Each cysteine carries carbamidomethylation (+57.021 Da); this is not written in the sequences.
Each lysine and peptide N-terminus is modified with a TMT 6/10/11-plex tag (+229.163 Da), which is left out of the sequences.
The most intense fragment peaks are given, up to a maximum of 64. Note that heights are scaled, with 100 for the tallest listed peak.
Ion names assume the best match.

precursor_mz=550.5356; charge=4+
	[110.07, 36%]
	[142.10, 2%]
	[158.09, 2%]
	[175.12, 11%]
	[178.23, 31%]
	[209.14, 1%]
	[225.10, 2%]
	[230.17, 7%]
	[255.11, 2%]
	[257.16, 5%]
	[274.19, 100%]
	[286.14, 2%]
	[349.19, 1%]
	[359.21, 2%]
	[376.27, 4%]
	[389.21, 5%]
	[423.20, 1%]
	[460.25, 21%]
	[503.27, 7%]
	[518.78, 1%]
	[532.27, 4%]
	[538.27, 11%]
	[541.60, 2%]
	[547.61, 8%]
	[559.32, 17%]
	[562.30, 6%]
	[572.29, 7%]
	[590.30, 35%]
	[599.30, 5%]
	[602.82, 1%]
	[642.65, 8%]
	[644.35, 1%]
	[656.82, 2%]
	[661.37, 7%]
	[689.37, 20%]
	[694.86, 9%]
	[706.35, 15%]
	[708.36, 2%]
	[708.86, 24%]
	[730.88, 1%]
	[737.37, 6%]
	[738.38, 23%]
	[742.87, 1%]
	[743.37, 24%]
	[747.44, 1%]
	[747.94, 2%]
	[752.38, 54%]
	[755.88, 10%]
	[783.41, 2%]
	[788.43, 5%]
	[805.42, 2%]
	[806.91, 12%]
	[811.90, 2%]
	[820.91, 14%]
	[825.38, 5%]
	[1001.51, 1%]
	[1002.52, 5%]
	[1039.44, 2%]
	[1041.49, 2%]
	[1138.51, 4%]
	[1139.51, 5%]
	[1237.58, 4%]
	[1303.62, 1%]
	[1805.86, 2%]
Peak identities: y1 = 175.12; y2 = 274.19; y3 = 389.21; y4 = 460.25; y5 = 559.32; y7 = 783.41; y9 = 1041.49; y10++ = 599.30; y11++ = 656.82; y12++ = 706.35; y13++ = 755.88; y14++ = 805.42; b1 = 359.21; b3 = 503.27; b4 = 590.30; b5 = 689.37; b6 = 788.43; b8 = 1002.52; b10++ = 644.35; b11++ = 708.86; b12++ = 752.38; b13++ = 820.91; b13+++ = 547.61; b16+++ = 642.65; y1-NH3 = 158.09; y2-NH3 = 257.16; b4-H2O = 572.29; b12-H2O++ = 743.37; b13-H2O++ = 811.90; a4 = 562.30; a5 = 661.37; internal SH = 225.10; internal VAD = 286.14; internal HVAD = 423.20; immonium H = 110.07; cleaved tag = 230.17
Leading candidate: ESGSVVVDREESHVADVR, probability 99%
Formula: C88[13C]4H152N27[15N]O34; Calculated monoisotopic mass: 2198.1130 Da; Bond coverage: 16 of 17; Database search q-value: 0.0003; Neutral mass: 2198.113 Da

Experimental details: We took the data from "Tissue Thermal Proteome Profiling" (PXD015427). Organism of origin: Rattus norvegicus. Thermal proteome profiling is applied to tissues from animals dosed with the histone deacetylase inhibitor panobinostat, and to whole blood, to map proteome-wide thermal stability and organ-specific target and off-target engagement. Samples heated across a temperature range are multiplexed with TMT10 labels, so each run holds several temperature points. The digesting enzyme was trypsin. MS instrument: Q Exactive | fragmentation: HCD.